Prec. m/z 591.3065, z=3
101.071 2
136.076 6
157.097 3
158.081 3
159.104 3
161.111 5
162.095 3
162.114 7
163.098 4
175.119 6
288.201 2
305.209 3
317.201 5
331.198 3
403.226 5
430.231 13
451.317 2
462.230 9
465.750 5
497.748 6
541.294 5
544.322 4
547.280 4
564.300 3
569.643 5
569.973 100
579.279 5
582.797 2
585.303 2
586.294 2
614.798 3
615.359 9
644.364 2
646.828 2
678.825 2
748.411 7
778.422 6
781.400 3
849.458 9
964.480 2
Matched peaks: 175.119 y1, 288.201 y2, 544.322 y4, 615.359 y5, 778.422 y6, 849.458 y7, 964.480 y8, 331.198 b3++, 462.230 b5++, 497.748 b6++, 579.279 b7++, 614.798 b8++, 678.825 b9++, 644.364 b3-NH3, 569.973 prec-CH4SO+++, 585.303 prec-H2O+++, 101.071 imm(Q), 136.076 imm(Y), 305.209 whole tag
Likeliest peptide: [+304.2054]-RAEM[+15.9949]DAYAQQLR (prob. 99%)
Mods: an iTRAQ 8-plex tag on the N-terminus and oxidation on M4
Formula: C67[13C]7H122N23[15N]O24S
Theoretical neutral mass: 1770.8990 Da
Precursor error: -0.7 ppm
Bond coverage: 9 of 11
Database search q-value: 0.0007
Species: Phaeodactylum tricornutum
Precursor neutral mass: 1770.898 Da
Order not shown by the fragments: R1-E3

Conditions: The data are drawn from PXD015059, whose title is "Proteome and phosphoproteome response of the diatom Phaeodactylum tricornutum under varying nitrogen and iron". Taxon: Phaeodactylum tricornutum. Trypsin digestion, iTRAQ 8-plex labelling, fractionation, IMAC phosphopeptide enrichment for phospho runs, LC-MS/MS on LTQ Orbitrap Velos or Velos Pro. The sample: material: cells. Digestion protease: trypsin. Acquired on LTQ Orbitrap Velos.